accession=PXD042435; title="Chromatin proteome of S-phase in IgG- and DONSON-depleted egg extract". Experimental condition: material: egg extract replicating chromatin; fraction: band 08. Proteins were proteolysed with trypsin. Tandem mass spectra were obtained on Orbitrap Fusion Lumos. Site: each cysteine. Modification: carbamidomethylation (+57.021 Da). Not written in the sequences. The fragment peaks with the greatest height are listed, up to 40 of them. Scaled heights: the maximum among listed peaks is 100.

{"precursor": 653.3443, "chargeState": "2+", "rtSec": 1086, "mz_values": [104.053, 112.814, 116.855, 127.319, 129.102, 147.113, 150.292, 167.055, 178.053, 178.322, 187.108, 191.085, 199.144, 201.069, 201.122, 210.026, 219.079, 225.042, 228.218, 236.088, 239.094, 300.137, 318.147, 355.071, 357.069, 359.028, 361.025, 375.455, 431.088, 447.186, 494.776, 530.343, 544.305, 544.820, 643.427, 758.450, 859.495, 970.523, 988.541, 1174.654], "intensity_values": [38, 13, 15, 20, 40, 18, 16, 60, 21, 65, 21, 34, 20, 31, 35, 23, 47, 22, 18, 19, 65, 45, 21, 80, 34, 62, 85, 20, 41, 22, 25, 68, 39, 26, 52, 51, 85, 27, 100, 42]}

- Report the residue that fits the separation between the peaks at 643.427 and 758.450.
  gap=115.023; residue=aspartate (D); residue mass=115.027

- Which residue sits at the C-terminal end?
  That is lysine (K).

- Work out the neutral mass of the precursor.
  Evaluating 2 × (m/z − 1.00728) gives 1304.674 Da.

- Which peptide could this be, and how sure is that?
  MSVETDIGGLRK (prob. 99%)

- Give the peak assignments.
  104.053 imm M, 129.102 y1-H2O, 147.113 y1, 187.108 internal SV, 191.085 a2, 201.069 b2-H2O, 219.079 b2, 300.137 b3-H2O, 318.147 b3, 447.186 b4, 494.776 y9^2, 530.343 y5, 544.305 y10^2, 643.427 y6, 758.450 y7, 859.495 y8, 970.523 y9-H2O, 988.541 y9, 1174.654 y11

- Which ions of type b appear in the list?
  b2, b3 and b4.

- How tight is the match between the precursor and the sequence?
  By calculation the m/z is 653.3452, which means an error of -1.4 ppm.

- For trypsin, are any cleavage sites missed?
  Uncut after R11; total 1.

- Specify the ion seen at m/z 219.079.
  For m/z 219.079, the assignment is b2: the first 2 residues (MS), charge 1+.